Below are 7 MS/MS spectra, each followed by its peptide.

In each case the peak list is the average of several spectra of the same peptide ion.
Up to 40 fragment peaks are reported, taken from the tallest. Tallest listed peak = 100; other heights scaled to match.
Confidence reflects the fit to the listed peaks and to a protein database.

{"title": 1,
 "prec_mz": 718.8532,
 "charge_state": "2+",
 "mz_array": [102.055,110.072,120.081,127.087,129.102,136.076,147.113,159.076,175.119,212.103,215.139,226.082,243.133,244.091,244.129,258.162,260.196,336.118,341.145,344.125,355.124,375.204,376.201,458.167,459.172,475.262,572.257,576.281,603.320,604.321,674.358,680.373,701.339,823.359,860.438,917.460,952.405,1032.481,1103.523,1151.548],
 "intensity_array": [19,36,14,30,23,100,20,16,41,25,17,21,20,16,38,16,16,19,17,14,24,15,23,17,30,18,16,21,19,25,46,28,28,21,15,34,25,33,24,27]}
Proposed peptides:
* VWPNEMPADLHK: 0.90
Modifications: none; From protein: 23S rRNA 5-hydroxycytidine C2501 synthase (rlhA, P76104)
Peaks accounted for:
147.11,y1
680.37,y6
1151.55,y10
576.28,y10++
129.10,y1-H2O
258.16,a2
102.06,E immonium
110.07,H immonium

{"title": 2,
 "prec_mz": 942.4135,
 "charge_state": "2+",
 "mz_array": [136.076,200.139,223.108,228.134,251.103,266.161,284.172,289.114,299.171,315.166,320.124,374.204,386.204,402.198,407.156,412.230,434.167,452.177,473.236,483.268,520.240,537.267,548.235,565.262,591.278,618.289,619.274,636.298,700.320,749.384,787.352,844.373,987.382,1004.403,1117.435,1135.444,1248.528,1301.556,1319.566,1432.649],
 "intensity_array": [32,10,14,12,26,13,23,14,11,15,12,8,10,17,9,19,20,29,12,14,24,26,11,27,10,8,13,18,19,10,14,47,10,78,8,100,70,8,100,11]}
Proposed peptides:
* YSSNIALMC(+57.02)GSGC(+57.02)AGAHK: 0.99
Modifications: carbamidomethylation on C9 and carbamidomethylation on C13; From protein: Pyruvate dehydrogenase [ubiquinone] (poxB, P07003)
Peaks accounted for:
284.17,y2
412.23,y4
483.27,y5
700.32,y7
787.35,y8
844.37,y9
1004.40,y10
1135.44,y11
1248.53,y12
1319.57,y13
1432.65,y14
251.10,b2
452.18,b4
565.26,b5
636.30,b6
749.38,b7
266.16,y2-H2O
987.38,y10-NH3
1117.44,y11-H2O
1301.56,y13-H2O
320.12,b3-H2O
434.17,b4-H2O
548.24,b5-NH3
618.29,b6-H2O
619.27,b6-NH3
223.11,a2
537.27,a5
200.14,NI-CO internal
228.13,NI internal
289.11,SSN internal
299.17,NIA internal
315.17,SNI internal
386.20,SNIA internal
402.20,SSNI internal
136.08,Y immonium

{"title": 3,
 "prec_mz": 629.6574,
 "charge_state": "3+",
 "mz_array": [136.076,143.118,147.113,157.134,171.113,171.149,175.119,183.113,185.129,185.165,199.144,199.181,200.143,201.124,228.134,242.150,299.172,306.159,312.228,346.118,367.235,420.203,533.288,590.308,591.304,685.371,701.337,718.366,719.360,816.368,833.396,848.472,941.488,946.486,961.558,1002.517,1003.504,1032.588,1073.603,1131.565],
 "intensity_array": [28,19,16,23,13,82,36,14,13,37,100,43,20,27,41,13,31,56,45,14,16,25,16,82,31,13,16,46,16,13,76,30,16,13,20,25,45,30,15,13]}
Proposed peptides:
* VVIVGC(+57.02)GAQGLN(+0.98)QGLNMR: 0.95
Modifications: carbamidomethylation on C6 and deamidation on N12; From protein: Ketol-acid reductoisomerase (NADP(+)) (ilvC, P05793)
Peaks accounted for:
175.12,y1
306.16,y2
420.20,y3
533.29,y4
590.31,y5
718.37,y6
833.40,y7
946.49,y8
1003.50,y9
1131.57,y10
199.14,b2
312.23,b3
685.37,b7
941.49,b10
701.34,y6-NH3
816.37,y7-NH3
171.15,a2
143.12,GL-CO internal
171.11,GL internal
200.14,LN-CO internal
228.13,LN internal
299.17,QGL internal
346.12,GC(+57.02)GA internal
591.30,y5 13C
719.36,y6 13C

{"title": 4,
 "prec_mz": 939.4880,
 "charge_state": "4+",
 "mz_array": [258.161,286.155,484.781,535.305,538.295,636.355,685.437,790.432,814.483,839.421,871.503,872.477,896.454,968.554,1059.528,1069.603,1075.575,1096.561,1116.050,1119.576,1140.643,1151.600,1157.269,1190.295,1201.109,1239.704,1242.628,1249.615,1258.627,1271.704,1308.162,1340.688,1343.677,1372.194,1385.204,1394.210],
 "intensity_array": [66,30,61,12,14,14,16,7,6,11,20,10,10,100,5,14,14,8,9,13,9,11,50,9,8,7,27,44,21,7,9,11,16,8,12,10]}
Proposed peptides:
* WVLASRPHGAPVPENFRLEEDDVATPGEGQVLLR: 0.90
Modifications: none; From protein: NADPH-dependent curcumin reductase (curA, P76113)
Peaks accounted for:
685.44,y6
814.48,y7
871.50,y8
968.55,y9
484.78,y9++
1069.60,y10
535.31,y10++
1140.64,y11
1239.70,y12
1242.63,y22++
1340.69,y24++
1119.58,y31+++
1157.27,y32+++
1190.30,y33+++
286.16,b2
1075.58,b10
538.30,b10++
1271.70,b12
636.36,b12++
1201.11,b21++
1258.63,b22++
839.42,b22+++
1308.16,b23++
1343.68,b24++
1394.21,b25++
1249.62,b22-H2O++
1385.20,b25-H2O++
258.16,a2

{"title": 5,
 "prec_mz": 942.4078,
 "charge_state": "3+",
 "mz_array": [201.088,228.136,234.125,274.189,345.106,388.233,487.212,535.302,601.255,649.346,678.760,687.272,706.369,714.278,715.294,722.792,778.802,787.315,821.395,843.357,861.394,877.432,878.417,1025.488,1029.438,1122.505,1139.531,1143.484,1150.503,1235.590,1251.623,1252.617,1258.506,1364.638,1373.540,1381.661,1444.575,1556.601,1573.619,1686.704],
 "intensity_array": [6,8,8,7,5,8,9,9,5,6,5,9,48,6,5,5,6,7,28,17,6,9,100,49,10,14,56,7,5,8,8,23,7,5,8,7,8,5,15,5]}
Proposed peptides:
* YWHNGGQWNDDAELNFGN(+0.98)GNFNVR: 0.99
Modifications: deamidation on N18
Peaks accounted for:
274.19,y2
388.23,y3
535.30,y4
649.35,y5
706.37,y6
821.40,y7
878.42,y8
1025.49,y9
1139.53,y10
1252.62,y11
1381.66,y12
487.21,b3
601.26,b4
715.29,b6
843.36,b7
1029.44,b8
1143.48,b9
1258.51,b10
1373.54,b11
687.27,b11++
1444.58,b12
722.79,b12++
1573.62,b13
787.32,b13++
1686.70,b14
861.39,y8-NH3
1122.51,y10-NH3
1235.59,y11-NH3
1364.64,y12-NH3
678.76,b11-NH3++
714.28,b12-NH3++
1556.60,b13-NH3
778.80,b13-NH3++
201.09,AE internal
228.14,LN internal
345.11,NDD internal

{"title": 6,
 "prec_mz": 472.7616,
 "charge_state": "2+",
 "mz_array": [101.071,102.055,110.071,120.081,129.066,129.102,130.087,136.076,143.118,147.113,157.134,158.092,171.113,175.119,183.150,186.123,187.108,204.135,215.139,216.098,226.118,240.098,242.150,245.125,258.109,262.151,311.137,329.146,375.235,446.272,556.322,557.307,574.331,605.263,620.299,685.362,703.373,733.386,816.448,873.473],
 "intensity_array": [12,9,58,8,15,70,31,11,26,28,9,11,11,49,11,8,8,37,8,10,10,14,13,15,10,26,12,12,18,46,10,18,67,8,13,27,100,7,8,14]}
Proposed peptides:
* AGIEQAISR: 0.99
Modifications: none; From protein: Isocitrate lyase (aceA, P0A9G6)
Peaks accounted for:
175.12,y1
262.15,y2
375.24,y3
446.27,y4
574.33,y5
703.37,y6
873.47,y8
129.07,b2
242.15,b3
158.09,y1-NH3
245.13,y2-NH3
556.32,y5-H2O
557.31,y5-NH3
685.36,y6-H2O
101.07,a2
143.12,GI-CO internal
171.11,GI internal
240.10,EQ-H2O internal
258.11,EQ internal
311.14,EQA-H2O internal
329.15,EQA internal
102.06,E immonium

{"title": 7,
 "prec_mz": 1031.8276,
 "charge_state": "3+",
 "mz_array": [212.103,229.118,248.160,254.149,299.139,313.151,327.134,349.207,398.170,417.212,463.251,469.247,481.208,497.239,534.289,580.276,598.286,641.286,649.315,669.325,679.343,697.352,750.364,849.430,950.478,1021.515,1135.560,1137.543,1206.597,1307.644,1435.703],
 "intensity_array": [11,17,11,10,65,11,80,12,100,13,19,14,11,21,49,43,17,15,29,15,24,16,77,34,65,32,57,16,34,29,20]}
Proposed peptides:
* YYAVTVANDGTVTMATGATANATVTDANTTK: 0.99
Modifications: none; From protein: Flagellin (fliC, P04949)
Peaks accounted for:
248.16,y2
349.21,y3
463.25,y4
534.29,y5
649.32,y6
750.36,y7
849.43,y8
950.48,y9
1021.52,y10
1135.56,y11
1206.60,y12
1307.64,y13
1435.70,y15
327.13,b2
398.17,b3
497.24,b4
598.29,b5
697.35,b6
580.28,b5-H2O
679.34,b6-H2O
299.14,a2
469.25,a4

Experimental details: The sample comes from Escherichia coli. The experiment used HCD for fragmentation.